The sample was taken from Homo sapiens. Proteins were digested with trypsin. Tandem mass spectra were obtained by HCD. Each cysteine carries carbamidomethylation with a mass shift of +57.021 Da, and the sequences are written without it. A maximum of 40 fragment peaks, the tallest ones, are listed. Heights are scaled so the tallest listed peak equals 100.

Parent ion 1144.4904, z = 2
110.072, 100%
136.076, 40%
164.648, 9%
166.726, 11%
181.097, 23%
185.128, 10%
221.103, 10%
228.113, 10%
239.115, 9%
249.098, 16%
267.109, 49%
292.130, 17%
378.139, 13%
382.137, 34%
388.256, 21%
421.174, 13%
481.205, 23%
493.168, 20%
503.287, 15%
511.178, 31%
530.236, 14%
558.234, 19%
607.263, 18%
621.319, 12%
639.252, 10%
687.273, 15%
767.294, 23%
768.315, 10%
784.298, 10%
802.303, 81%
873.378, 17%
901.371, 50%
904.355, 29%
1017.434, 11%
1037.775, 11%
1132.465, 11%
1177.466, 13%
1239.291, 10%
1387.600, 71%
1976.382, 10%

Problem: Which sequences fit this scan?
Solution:
- YQEHEDVPICIHCSAGCGR - 99%

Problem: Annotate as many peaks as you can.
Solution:
immonium H	110.07
immonium Y	136.08
internal EH-CO	239.12
internal EH-H2O	249.10
internal EH	267.11
b2	292.13
internal HED	382.14
b3	421.17
internal HEDV	481.21
internal EHED	511.18
a4	530.24
b4	558.23
y6	607.26
internal PICIH	621.32
b5	687.27
y7	767.29
b6-H2O	784.30
b6	802.30
a7	873.38
b7	901.37
y8	904.36
y9	1017.43
y10	1177.47
y12	1387.60

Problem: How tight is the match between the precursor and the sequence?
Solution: Calc. m/z 1144.4857, error +4.1 ppm.

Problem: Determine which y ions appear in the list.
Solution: y6, y7, y8, y9, y10 and y12.